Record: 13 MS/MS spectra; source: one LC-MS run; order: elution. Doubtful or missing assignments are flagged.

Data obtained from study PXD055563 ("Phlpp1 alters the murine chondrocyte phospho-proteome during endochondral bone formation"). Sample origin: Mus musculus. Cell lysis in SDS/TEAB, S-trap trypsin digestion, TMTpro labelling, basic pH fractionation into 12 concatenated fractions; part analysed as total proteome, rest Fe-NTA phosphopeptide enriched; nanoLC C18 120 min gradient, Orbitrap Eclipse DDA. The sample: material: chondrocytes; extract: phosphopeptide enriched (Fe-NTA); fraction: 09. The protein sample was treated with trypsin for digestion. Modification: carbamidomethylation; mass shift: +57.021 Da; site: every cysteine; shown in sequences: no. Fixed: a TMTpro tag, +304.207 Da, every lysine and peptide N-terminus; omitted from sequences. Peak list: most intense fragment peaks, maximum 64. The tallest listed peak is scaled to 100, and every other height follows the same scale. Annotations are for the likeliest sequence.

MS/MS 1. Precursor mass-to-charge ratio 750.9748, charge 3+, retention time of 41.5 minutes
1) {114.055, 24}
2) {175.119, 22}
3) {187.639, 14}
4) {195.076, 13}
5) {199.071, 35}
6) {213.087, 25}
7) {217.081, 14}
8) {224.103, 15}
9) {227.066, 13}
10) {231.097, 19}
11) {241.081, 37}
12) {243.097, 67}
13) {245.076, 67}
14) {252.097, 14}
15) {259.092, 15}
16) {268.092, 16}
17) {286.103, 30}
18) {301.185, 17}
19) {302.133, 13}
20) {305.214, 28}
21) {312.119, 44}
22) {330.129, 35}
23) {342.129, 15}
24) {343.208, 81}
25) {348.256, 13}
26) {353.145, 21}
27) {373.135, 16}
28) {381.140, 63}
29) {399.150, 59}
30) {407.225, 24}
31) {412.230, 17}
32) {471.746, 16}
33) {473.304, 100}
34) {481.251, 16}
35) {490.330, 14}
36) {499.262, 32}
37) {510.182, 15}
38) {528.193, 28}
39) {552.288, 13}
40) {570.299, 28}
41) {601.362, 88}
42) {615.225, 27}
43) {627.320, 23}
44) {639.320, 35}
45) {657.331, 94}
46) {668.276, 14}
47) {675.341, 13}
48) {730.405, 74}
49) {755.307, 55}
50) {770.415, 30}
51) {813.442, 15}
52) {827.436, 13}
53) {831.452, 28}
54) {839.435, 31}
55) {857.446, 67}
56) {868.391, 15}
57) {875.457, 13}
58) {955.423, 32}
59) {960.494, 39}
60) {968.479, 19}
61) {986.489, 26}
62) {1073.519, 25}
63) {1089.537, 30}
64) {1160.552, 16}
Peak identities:
245.08 → y2-H2O
305.21 → intact tag
312.12 → AEE-H2O internal
330.13 → AEE internal
473.30 → b2
601.36 → b3
730.41 → b4
813.44 → b5-H2O
831.45 → b5
960.49 → b6
1089.54 → b7
Possible sequences:
  PAQETEETSSQES(ph)AEED, probability 0.50
  PAQETEETSS(ph)QESAEED, probability 0.20
  PAQETEETS(ph)SQESAEED, probability 0.10
  PAQETEET(ph)SSQESAEED, probability 0.05
Protein: High mobility group protein HMGI-C (Hmga2, P52927)

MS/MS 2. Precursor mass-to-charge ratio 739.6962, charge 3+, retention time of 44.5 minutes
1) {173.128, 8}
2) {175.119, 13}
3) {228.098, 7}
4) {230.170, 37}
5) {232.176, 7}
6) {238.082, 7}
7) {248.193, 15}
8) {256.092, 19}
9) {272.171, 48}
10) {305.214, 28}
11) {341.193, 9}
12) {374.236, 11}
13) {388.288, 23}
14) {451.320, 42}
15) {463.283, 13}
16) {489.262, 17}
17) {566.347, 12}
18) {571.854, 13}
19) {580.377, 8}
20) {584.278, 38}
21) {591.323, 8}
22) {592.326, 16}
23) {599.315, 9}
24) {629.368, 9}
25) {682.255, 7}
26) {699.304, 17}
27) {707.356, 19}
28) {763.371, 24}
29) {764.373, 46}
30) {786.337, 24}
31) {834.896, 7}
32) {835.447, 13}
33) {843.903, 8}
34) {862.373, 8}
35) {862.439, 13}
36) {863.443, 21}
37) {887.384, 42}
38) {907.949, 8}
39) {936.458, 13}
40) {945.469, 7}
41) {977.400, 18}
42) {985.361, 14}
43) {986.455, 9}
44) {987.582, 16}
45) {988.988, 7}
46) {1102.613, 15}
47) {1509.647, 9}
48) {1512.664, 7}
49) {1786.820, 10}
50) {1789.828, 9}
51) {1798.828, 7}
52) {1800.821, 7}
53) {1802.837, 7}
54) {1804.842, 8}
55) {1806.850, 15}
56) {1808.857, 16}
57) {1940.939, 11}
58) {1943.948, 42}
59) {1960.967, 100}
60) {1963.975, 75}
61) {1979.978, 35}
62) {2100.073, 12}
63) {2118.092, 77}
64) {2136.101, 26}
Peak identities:
305.21 → intact tag
451.32 → y1
489.26 → b2-H3PO4
566.35 → y2
571.85 → y5²⁺
629.37 → y6²⁺
834.90 → b10-H3PO4²⁺
862.37 → b5-H3PO4
977.40 → b6-H3PO4
Possible sequences:
  S(ph)DEEDDSGKDK, probability 0.90
Monoisotopic mass: 2216.0667 Da
Mass error: +0.0 ppm
Share of listed intensity explained: 12%
Cleavages seen: 4 of 10
Protein: Heat shock protein HSP 90-beta (Hsp90ab1, P11499)

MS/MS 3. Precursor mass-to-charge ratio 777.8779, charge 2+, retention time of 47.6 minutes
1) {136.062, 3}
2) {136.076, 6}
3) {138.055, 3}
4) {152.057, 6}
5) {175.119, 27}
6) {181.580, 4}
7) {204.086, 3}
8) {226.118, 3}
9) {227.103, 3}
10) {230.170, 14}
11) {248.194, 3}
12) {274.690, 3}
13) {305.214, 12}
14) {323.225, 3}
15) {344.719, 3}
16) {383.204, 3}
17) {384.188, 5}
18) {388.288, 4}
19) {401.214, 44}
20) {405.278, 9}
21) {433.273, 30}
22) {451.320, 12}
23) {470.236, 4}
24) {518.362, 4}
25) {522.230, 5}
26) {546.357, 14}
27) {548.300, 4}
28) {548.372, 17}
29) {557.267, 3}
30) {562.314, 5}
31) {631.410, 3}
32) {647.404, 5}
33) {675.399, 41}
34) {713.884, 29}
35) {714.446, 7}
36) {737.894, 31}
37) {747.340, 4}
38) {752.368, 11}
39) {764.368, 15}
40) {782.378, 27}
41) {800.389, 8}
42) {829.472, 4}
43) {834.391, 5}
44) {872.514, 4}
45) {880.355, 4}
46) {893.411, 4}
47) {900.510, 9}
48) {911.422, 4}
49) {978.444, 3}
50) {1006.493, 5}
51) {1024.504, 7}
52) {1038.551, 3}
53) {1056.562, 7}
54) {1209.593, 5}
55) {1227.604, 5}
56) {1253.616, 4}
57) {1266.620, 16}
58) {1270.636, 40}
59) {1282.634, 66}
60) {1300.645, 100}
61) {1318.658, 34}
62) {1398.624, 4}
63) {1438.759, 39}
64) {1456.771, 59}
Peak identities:
175.12 → y1
226.12 → PGA internal
305.21 → intact tag
383.20 → y3-H2O
384.19 → y3-NH3
401.21 → y3
405.28 → a1
433.27 → b1
470.24 → y4-H3PO4
518.36 → a2
546.36 → b2
557.27 → y5-H3PO4
647.40 → a3
675.40 → b3
782.38 → y8-H3PO4
829.47 → b5
872.51 → a6
880.36 → y8
900.51 → b6
911.42 → y9-H3PO4
1024.50 → y10-H3PO4
1056.56 → b8-H3PO4
Possible sequences:
  QLEPGASS(ph)PER, probability 0.98
Monoisotopic mass: 1553.7411 Da
Mass error: +0.1 ppm
Share of listed intensity explained: 31%
Cleavages seen: 7 of 10
Protein: Zinc finger and BTB domain-containing protein 20 (Zbtb20, Q8K0L9)

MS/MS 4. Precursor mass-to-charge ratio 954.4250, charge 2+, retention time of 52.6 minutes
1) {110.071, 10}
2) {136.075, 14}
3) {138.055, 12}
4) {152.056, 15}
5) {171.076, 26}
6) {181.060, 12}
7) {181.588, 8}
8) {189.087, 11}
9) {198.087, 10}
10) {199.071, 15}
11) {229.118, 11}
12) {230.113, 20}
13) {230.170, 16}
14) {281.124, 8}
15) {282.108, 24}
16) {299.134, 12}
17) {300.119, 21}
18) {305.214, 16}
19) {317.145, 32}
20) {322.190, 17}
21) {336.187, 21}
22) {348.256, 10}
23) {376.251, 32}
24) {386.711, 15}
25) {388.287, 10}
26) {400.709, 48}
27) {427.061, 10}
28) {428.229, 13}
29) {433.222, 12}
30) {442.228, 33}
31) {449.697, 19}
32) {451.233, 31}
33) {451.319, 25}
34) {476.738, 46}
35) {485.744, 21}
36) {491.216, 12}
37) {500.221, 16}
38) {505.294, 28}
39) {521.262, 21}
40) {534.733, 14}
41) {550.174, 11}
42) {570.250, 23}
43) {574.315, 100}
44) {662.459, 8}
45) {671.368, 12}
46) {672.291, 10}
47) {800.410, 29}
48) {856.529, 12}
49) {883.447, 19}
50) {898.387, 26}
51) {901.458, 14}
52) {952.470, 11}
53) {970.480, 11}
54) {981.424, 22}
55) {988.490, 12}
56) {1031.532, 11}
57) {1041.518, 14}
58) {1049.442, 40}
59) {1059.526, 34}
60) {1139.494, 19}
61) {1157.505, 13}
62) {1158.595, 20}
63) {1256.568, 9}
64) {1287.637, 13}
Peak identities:
189.09 → y2-H2O
305.21 → intact tag
317.15 → y3-H2O
348.26 → a1
376.25 → b1
505.29 → b2
574.32 → b3-H3PO4
671.37 → b4-H3PO4
672.29 → b3
800.41 → b5-H3PO4
898.39 → b5
901.46 → b6-H3PO4
981.42 → b6-H2O
988.49 → b7-H3PO4
1059.53 → b8-H3PO4
1139.49 → y11
1157.51 → b8
1158.60 → b9-H3PO4
1256.57 → b9
1287.64 → b10-H3PO4
Possible sequences:
  AES(ph)PETSAVESTQST, probability 0.99
Monoisotopic mass: 1906.8370 Da
Mass error: -0.8 ppm
Share of listed intensity explained: 37%
Cleavages seen: 7 of 14
Protein: Sister chromatid cohesion protein PDS5 homolog B (Pds5b, Q4VA53)

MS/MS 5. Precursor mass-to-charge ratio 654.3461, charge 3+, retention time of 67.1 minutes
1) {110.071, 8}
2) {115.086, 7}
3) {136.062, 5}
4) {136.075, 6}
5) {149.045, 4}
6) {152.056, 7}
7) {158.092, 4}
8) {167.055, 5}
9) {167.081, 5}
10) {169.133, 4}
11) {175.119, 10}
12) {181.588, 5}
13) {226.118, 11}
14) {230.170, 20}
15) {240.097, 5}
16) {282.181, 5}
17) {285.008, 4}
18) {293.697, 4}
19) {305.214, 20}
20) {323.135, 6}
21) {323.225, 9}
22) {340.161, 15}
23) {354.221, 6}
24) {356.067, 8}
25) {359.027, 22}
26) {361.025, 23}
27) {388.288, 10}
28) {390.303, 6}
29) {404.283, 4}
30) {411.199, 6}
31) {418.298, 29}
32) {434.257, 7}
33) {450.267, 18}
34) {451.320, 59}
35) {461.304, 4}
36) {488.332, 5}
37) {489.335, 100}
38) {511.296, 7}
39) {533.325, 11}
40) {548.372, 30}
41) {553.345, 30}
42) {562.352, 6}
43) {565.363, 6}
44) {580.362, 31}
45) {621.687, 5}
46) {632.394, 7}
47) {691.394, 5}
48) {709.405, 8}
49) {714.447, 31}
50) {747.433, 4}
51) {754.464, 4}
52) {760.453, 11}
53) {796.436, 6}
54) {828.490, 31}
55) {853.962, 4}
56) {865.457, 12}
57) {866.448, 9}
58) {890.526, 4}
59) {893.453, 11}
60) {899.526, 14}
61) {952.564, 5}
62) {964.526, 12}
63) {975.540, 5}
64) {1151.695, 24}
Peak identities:
226.12 → PQ internal
305.21 → intact tag
340.16 → PQN internal
390.30 → a1
411.20 → APQN internal
418.30 → b1
451.32 → y1
489.34 → b2
562.35 → y2-H2O
580.36 → y2
621.69 → parent-H3PO4³⁺
691.39 → y3-H2O
709.41 → y3
714.45 → b4
796.44 → y4
828.49 → b5
865.46 → y5-H3PO4
899.53 → b6
964.53 → y6-H3PO4
Possible sequences:
  LAPQNAVS(ph)SEEK, probability 0.90
  LAPQNAVSS(ph)EEK, probability 0.10
Monoisotopic mass: 1960.0164 Da
Mass error: +0.1 ppm
Share of listed intensity explained: 50%
Cleavages seen: 9 of 11
Protein: Osteopontin (Spp1, P10923)

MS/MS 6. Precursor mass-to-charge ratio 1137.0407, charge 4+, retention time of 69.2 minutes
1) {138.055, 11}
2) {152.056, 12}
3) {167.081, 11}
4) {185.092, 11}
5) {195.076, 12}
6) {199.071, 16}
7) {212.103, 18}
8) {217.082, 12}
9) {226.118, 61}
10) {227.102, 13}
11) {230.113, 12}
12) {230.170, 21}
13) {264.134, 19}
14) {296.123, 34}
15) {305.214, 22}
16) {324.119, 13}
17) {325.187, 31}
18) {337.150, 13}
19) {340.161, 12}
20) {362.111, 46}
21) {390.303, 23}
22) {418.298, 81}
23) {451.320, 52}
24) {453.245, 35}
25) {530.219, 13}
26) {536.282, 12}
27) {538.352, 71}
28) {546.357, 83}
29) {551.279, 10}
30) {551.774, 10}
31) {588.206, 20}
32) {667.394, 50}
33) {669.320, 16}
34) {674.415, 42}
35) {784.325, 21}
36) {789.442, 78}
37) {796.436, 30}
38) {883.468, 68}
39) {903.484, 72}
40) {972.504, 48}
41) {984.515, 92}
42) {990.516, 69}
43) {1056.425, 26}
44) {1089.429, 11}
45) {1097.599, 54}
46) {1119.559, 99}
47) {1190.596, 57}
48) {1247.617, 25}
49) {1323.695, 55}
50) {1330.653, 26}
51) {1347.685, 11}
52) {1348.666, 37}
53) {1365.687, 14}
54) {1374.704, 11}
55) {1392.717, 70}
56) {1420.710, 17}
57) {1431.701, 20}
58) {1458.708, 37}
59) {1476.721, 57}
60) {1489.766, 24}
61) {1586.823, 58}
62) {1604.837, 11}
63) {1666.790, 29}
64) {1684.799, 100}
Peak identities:
167.08 → SP-H2O internal
185.09 → SP internal
199.07 → SE-H2O internal
212.10 → TQ-H2O internal
217.08 → SE internal
226.12 → QP internal
227.10 → PE internal
230.11 → TQ internal
305.21 → intact tag
325.19 → PQV internal
362.11 → PPS(ph) internal
390.30 → a1
418.30 → b1
451.32 → y1
453.25 → QPQV internal
538.35 → y2
546.36 → b2
588.21 → PPS(ph)PE internal
667.39 → y3
669.32 → PQVQTD internal
674.42 → b3
789.44 → b4
796.44 → y4
883.47 → y5
903.48 → b5
972.50 → b6-H2O
984.52 → y6
990.52 → b6
1097.60 → y7
1119.56 → b7
1190.60 → b8
1247.62 → b9
1323.70 → y9
1330.65 → b10-H2O
1348.67 → b10
1392.72 → y10-H3PO4
1458.71 → b11-H2O
1476.72 → b11
1489.77 → y11-H3PO4
1586.82 → y12-H3PO4
1666.79 → y12-H2O
1684.80 → y12
Possible sequences:
  IQQDNSEAGTQPQVQTDGQQTSQSPPS(ph)PELTSEESK, probability 0.95
Monoisotopic mass: 4544.1325 Da
Mass error: +0.3 ppm
Share of listed intensity explained: 85%
Cleavages seen: 20 of 35
Protein: Heat shock protein 105 kDa (Hsph1, Q61699)

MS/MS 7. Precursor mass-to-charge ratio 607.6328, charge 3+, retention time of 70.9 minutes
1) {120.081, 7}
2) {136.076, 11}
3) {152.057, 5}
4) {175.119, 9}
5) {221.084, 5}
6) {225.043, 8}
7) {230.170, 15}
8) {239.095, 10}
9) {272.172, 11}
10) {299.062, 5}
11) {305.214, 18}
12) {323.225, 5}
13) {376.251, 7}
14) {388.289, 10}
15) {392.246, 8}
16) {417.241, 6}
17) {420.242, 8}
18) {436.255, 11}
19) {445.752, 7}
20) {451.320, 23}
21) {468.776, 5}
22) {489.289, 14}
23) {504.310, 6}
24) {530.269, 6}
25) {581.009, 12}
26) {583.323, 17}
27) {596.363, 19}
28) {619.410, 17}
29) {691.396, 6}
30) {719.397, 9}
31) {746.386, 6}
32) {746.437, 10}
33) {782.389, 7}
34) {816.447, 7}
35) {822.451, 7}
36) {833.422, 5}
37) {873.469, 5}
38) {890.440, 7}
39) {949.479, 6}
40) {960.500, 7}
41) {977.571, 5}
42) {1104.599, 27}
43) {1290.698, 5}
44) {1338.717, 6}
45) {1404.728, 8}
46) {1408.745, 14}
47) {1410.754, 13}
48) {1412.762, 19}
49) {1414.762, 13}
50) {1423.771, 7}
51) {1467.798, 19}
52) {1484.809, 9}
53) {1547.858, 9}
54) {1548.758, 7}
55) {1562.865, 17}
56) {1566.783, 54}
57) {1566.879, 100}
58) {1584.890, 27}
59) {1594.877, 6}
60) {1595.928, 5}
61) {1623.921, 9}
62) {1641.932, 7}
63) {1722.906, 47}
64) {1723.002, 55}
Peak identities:
120.08 → Imm-F
136.08 → Imm-Y
175.12 → y1
272.17 → y2
305.21 → intact tag
417.24 → y8-H3PO4²⁺
436.26 → b1
445.75 → y9-H3PO4²⁺
583.32 → b2
596.36 → y5
746.39 → b3
833.42 → b4
890.44 → b5
Possible sequences:
  MFYSGPAS(ph)PARPR, probability 0.90
Monoisotopic mass: 1819.8765 Da
Mass error: +0.0 ppm
Share of listed intensity explained: 16%
Cleavages seen: 8 of 12
Protein: ATPase family AAA domain-containing protein 2 (Atad2, G3X963)

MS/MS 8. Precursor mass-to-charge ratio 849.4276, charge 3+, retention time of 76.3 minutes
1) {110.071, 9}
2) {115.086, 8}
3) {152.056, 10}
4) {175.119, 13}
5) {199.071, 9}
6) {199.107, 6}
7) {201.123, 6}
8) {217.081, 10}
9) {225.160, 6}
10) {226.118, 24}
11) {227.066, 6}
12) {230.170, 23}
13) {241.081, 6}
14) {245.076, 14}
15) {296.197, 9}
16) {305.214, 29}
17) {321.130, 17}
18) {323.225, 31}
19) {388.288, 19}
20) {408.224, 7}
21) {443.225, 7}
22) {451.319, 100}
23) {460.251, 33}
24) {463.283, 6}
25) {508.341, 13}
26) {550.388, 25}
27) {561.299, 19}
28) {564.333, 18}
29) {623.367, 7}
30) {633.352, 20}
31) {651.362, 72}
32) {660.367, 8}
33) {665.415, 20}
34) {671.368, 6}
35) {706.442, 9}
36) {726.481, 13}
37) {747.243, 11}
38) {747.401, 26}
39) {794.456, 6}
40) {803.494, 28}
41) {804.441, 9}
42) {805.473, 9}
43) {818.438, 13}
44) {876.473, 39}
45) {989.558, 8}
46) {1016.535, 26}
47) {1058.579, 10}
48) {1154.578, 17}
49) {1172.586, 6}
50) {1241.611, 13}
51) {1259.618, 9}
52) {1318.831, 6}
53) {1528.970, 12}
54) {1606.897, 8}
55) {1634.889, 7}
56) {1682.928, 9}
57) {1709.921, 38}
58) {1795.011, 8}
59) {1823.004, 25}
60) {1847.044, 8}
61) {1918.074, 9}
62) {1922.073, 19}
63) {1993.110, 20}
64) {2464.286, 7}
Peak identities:
175.12 → y1
305.21 → intact tag
443.23 → y4-NH3
460.25 → y4
463.28 → b2
561.30 → y5
564.33 → b3
623.37 → a4
633.35 → b4-H2O
651.36 → b4
660.37 → y6
747.40 → y7
818.44 → y8
876.47 → b6
989.56 → b7
1016.54 → y10
1058.58 → b8-H2O
1172.59 → y12-H3PO4
1259.62 → y13-H3PO4
Possible sequences:
  GTTSPQLSLSSS(ph)PTASVTPSTR, probability 0.70
  GTTSPQLSLSS(ph)SPTASVTPSTR, probability 0.10
  GTTSPQLS(ph)LSSSPTASVTPSTR, probability 0.05
  GTTSPQLSLS(ph)SSPTASVTPSTR, probability 0.05
Protein: Cytospin-A (Specc1l, Q2KN98)

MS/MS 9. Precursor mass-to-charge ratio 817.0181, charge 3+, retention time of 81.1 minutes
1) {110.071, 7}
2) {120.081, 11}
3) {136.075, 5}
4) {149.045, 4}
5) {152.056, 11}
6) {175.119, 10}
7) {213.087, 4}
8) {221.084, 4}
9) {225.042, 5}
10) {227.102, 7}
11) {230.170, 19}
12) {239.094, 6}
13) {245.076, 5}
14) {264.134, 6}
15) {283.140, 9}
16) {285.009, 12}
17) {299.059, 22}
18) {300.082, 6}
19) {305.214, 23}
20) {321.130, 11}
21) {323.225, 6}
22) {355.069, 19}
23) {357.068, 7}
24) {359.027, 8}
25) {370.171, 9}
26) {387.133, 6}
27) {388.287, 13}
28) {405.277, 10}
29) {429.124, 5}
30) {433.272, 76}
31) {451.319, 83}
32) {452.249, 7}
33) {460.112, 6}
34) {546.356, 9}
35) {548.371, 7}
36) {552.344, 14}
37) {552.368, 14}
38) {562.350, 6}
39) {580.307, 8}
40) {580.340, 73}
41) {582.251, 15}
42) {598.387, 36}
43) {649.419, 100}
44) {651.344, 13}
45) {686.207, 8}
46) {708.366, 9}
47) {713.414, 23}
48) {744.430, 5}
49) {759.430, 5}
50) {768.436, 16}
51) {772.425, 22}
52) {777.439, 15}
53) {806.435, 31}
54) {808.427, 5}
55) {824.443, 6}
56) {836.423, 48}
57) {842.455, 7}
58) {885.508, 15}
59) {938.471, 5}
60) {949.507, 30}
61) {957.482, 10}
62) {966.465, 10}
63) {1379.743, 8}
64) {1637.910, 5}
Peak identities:
120.08 → Imm-F
305.21 → intact tag
387.13 → PEC internal
405.28 → a1
433.27 → b1
451.32 → y1
552.34 → a2
580.34 → b2
598.39 → y2
713.41 → y3
806.44 → b4
824.44 → y4-H2O
842.46 → y4
938.47 → a5
957.48 → y5
966.47 → b5
Possible sequences:
  QFPECDS(ph)DEDEDFK, probability 0.99
Monoisotopic mass: 2448.0325 Da
Mass error: -0.0 ppm
Share of listed intensity explained: 42%
Cleavages seen: 9 of 13

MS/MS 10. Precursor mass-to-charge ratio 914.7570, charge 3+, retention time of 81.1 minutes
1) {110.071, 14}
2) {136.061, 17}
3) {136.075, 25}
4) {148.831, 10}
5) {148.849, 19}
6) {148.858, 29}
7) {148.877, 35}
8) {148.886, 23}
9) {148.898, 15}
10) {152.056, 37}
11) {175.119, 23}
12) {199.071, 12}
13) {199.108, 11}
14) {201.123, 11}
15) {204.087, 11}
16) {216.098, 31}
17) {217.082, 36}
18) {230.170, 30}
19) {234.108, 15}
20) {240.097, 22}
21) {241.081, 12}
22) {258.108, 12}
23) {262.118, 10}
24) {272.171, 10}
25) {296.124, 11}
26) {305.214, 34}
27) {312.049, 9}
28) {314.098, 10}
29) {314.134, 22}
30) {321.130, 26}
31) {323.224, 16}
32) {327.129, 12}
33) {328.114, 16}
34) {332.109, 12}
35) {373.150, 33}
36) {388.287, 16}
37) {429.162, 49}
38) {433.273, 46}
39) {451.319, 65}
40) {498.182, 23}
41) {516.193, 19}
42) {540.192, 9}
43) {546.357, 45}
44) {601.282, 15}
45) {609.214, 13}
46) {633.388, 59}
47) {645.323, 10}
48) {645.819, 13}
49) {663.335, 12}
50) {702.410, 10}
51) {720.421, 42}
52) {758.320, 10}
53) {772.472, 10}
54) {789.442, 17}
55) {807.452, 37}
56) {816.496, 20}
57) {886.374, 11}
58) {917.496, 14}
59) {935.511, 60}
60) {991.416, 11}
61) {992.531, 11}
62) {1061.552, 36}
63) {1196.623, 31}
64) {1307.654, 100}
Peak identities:
136.08 → Imm-Y
216.10 → y2-H2O
217.08 → y2-NH3
234.11 → y2
296.12 → PTD-H2O internal
305.21 → intact tag
314.10 → TDD-H2O internal
314.13 → PTD internal
332.11 → TDD internal
429.16 → PTDD internal
433.27 → b1
516.19 → PTDDS internal
546.36 → b2
633.39 → b3
702.41 → b4-H2O
720.42 → b4
789.44 → b5-H2O
807.45 → b5
917.50 → b6-H2O
935.51 → b6
991.42 → y9
992.53 → b7
1061.55 → b8-H3PO4
Possible sequences:
  QLSSSQGS(ph)YTVVQPTDDSLEQS as its M+2 isotope, probability 0.65
  QLSSSQGSYT(ph)VVQPTDDSLEQS as its M+2 isotope, probability 0.15
  QLSSSQGSY(ph)TVVQPTDDSLEQS as its M+2 isotope, probability 0.05
Protein: FERM domain-containing protein 8 (Frmd8, Q3UFK8)

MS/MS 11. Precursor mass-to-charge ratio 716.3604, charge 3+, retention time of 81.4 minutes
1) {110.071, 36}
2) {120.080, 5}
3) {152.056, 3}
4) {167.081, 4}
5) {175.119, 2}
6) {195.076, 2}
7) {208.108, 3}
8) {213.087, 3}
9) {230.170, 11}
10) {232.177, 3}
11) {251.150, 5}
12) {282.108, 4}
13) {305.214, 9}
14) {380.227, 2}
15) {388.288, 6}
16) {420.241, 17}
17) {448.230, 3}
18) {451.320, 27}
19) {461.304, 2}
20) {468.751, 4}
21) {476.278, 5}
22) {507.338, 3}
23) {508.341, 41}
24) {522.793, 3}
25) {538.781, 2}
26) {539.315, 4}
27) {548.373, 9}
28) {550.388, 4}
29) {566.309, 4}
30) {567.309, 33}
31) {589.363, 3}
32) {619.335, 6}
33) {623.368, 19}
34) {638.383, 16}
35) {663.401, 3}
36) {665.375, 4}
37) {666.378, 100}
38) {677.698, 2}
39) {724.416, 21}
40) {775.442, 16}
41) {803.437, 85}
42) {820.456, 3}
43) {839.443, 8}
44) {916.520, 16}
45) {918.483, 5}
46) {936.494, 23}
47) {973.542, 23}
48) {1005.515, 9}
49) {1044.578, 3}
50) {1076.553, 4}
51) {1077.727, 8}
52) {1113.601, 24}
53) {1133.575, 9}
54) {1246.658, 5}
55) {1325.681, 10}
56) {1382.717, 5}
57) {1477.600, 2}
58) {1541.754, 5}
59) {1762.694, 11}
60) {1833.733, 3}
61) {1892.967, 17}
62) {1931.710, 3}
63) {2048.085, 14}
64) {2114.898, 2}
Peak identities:
110.07 → Imm-H
120.08 → Imm-F
213.09 → PD internal
251.15 → HL internal
305.21 → intact tag
420.24 → b1
451.32 → y1
508.34 → y2
522.79 → b7²⁺
538.78 → y8-H3PO4²⁺
539.32 → a2
566.31 → b8²⁺
567.31 → b2
623.37 → y3
638.38 → a3
666.38 → b3
775.44 → a4
803.44 → b4
916.52 → b5
918.48 → y6-H3PO4
973.54 → b6
1005.52 → y7-H3PO4
1044.58 → b7
1076.55 → y8-H3PO4
1113.60 → b8-H2O
1133.58 → y9-H3PO4
1246.66 → y10-H3PO4
1325.68 → b10-H2O
1541.75 → b12-H3PO4
Possible sequences:
  DFVHLGASPDT(ph)N(deam)GK, probability 0.90
Monoisotopic mass: 2146.0593 Da
Mass error: +0.0 ppm
Share of listed intensity explained: 72%
Cleavages seen: 11 of 13
Protein: Interferon regulatory factor 3 (Irf3, P70671)

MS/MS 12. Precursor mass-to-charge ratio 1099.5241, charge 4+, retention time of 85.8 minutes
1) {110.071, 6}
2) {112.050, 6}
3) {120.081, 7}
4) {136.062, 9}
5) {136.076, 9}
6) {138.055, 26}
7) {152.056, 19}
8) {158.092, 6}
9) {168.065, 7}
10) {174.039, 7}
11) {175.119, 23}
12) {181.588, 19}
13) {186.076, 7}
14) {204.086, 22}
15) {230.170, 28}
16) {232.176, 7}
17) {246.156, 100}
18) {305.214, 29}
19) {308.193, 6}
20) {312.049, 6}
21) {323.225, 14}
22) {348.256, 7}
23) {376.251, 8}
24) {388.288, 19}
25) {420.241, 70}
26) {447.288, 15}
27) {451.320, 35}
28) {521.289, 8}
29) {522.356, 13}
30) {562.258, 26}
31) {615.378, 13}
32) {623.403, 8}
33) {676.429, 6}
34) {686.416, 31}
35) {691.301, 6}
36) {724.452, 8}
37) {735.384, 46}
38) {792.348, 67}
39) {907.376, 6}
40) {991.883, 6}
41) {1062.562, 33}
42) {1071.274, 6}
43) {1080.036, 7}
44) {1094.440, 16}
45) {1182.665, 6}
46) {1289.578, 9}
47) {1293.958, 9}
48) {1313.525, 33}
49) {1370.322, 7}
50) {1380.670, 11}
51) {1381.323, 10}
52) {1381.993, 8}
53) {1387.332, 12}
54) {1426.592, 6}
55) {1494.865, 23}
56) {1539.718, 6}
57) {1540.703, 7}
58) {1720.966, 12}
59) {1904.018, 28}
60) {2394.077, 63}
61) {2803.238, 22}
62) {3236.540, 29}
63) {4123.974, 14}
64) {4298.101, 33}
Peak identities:
136.08 → Imm-Y
158.09 → y1-NH3
175.12 → y1
246.16 → y2
305.21 → intact tag
420.24 → b1
562.26 → y5
691.30 → y6
792.35 → y7
907.38 → y8
1289.58 → y23-NH3²⁺
1313.53 → y12
1904.02 → b12-H3PO4
2394.08 → y21
2803.24 → y25-H2O
3236.54 → y26-NH3
Possible sequences:
  N(deam)T(ph)VDIVDKPENSPQRNELETLGYGEDTESNDAR, probability 0.90
Monoisotopic mass: 4394.0684 Da
Mass error: -0.3 ppm
Share of listed intensity explained: 45%
Cleavages seen: 9 of 32
Protein: PHD finger protein 3 (Phf3, B2RQG2)

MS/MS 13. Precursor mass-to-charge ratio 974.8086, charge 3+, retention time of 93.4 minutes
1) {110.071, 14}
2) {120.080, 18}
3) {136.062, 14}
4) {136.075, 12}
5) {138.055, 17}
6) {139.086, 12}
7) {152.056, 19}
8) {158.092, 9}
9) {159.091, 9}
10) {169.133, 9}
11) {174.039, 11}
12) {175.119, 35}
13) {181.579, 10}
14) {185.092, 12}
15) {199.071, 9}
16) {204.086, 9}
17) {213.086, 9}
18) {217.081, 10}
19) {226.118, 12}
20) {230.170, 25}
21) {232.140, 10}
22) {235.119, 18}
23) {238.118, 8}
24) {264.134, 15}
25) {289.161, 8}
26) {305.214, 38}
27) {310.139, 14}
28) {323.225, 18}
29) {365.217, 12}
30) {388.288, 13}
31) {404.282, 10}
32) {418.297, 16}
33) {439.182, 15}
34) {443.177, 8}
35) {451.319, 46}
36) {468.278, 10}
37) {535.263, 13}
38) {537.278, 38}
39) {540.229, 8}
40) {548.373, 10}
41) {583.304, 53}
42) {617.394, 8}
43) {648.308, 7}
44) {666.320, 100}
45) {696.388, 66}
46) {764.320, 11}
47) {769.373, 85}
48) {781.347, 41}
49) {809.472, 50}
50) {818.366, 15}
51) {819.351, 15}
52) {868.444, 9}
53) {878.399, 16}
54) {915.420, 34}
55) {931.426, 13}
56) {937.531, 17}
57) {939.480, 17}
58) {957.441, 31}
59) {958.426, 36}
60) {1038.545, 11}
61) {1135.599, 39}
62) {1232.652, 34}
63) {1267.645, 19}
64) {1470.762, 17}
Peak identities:
110.07 → Imm-H
136.08 → Imm-Y
158.09 → y1-NH3
159.09 → Imm-W
175.12 → y1
305.21 → intact tag
365.22 → PPVA internal
468.28 → b1
535.26 → y4
583.30 → b2
696.39 → b3
769.37 → y6
809.47 → b4
868.44 → y7
937.53 → b5
939.48 → y8
1038.55 → y9
1135.60 → y10
1232.65 → y11
1267.65 → b8
Possible sequences:
  YDLIQNSESPAS(ph)PPVAVPHSWSR as its M+1 isotope, probability 0.75
  YDLIQNSES(ph)PASPPVAVPHSWSR as its M+1 isotope, probability 0.20
Protein: Trinucleotide repeat-containing gene 6C protein (Tnrc6c, Q3UHC0)